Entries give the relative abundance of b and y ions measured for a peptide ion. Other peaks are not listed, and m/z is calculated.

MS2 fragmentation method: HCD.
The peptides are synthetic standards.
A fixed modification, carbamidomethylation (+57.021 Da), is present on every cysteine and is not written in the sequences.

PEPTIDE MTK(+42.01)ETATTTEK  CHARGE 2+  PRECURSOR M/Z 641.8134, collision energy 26
147.113 13 y1+
233.095 31 b2+
276.155 7 y2+
377.203 12 y3+
403.201 22 b3+
478.251 15 y4+
525.769 93 y9++
532.244 23 b4+
576.293 78 y10++
579.298 20 y5+
650.336 30 y6+
751.383 90 y7+
880.426 100 y8+
1050.531 84 y9+
1151.579 23 y10+

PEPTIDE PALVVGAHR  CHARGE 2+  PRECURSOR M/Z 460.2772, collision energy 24
169.097 59 b2+
175.119 12 y1+
282.181 65 b3+
312.178 4 y2+
319.690 1 y6++
376.232 16 y7++
381.250 48 b4+
383.215 6 y3+
411.751 13 y8++
440.236 69 y4+
480.318 17 b5+
537.340 1 b6+
539.305 100 y5+
638.373 69 y6+
745.436 4 b8+
751.457 70 y7+
822.494 29 y8+

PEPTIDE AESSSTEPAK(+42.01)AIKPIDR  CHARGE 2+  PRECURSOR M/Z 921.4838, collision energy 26
175.119 14 y1+
500.283 60 y4+
575.851 32 y10++
628.378 23 y5+
690.896 5 y12++
692.273 7 b7+
734.412 5 y13++
741.462 5 y6+
777.928 5 y14++
812.499 18 y7+
821.444 32 y15++
1030.469 7 b10+
1101.506 5 b11+
1150.694 100 y10+
1214.590 7 b12+
1279.737 14 y11+
1380.785 8 y12+
1667.849 5 b16+

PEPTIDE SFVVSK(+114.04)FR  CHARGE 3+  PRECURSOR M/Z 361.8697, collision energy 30
175.119 15 y1+
235.108 32 b2+
322.187 23 y2+
326.182 2 y4++
334.176 5 b3+
564.325 12 y3+
651.357 100 y4+
750.426 25 y5+

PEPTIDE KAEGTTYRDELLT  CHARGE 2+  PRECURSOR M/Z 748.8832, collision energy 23
120.066 1 y1+
200.139 4 b2+
233.150 3 y2+
329.182 6 b3+
475.276 2 y4+
487.251 2 b5+
511.749 3 b9++
576.270 4 b10++
632.812 27 b11++
689.354 100 b12++
746.404 1 y6+
907.463 1 b8+
909.468 2 y7+
1010.515 3 y8+
1022.490 3 b9+
1111.563 1 y9+
1151.533 1 b10+
1168.584 6 y10+
1264.617 3 b11+
1297.627 7 y11+
1368.664 7 y12+

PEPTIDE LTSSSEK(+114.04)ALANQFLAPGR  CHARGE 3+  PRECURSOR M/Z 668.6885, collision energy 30
175.119 10 y1+
215.139 44 b2+
232.140 4 y2+
329.193 86 y3+
400.230 80 y4+
451.746 3 y8++
513.314 100 y5+
551.791 3 b10++
608.812 6 b11++
660.383 96 y6+
672.841 6 b12++
700.394 9 y12++
746.376 4 b13++
788.441 24 y7+
808.431 4 y14++
838.436 4 b15++
847.416 8 b7+
886.963 8 b16++
895.463 32 y16++
902.484 37 y8+
918.453 15 b8+
945.987 5 y17++
973.521 34 y9+
1031.537 7 b9+
1086.605 13 y10+
1102.574 9 b10+
1157.643 14 y11+

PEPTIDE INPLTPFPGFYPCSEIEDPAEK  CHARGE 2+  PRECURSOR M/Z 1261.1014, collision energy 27
147.113 4 y1+
228.134 30 b2+
276.155 4 y2+
325.187 30 b3+
438.271 26 b4+
444.245 58 y4+
539.319 75 b5+
559.272 14 y5+
636.372 4 b6+
688.315 9 y6+
783.440 21 b7+
801.399 7 y7+
869.885 42 y15++
930.441 4 y8+
943.419 4 y16++
991.946 61 y17++
1017.474 4 y9+
1042.469 33 y18++
1084.583 9 b10+
1147.538 100 y20++
1204.559 5 y21++
1247.646 11 b11+
1274.557 51 y11+
1437.620 16 y12+
1584.689 4 y13+
1641.710 7 y14+
1738.763 47 y15+
1885.831 4 y16+
1982.884 63 y17+

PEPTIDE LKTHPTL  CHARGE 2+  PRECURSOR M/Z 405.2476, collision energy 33
132.102 13 y1+
233.150 34 y2+
240.650 1 b4++
242.186 9 b2+
289.176 1 b5++
330.202 100 y3+
339.700 9 b6++
343.234 4 b3+
348.706 9 y6++
467.261 11 y4+
480.293 21 b4+
568.309 21 y5+
678.393 11 b6+
696.404 42 y6+

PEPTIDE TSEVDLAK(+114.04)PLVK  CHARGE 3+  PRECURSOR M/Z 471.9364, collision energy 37
147.113 34 y1+
189.087 29 b2+
228.663 3 y4++
246.181 27 y2+
318.130 11 b3+
349.732 2 y5++
359.265 8 y3+
385.250 4 y6++
417.198 4 b4+
456.318 100 y4+
532.225 7 b5+
698.456 23 y5+
769.493 22 y6+
882.577 8 y7+
997.604 12 y8+
1096.672 3 y9+

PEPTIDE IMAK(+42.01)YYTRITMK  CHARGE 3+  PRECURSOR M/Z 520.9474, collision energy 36
147.113 42 y1+
245.132 14 b2+
278.153 21 y2+
379.201 14 y3+
456.752 3 y7++
492.285 4 y4+
538.284 12 y8++
623.337 24 y9++
648.386 3 y5+
658.855 42 y10++
724.375 20 y11++
749.434 27 y6+
912.497 64 y7+
1069.550 3 b8+
1075.560 100 y8+
1245.666 11 y9+

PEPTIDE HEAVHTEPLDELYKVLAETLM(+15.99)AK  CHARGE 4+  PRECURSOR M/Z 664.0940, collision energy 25
402.685 100 b7++
587.965 50 b15+++
617.338 25 y16+++
625.660 25 b16+++
629.789 25 b11++
660.352 100 y17+++
767.862 50 b13++
779.397 50 y7+
892.481 50 y8+
925.503 100 y16++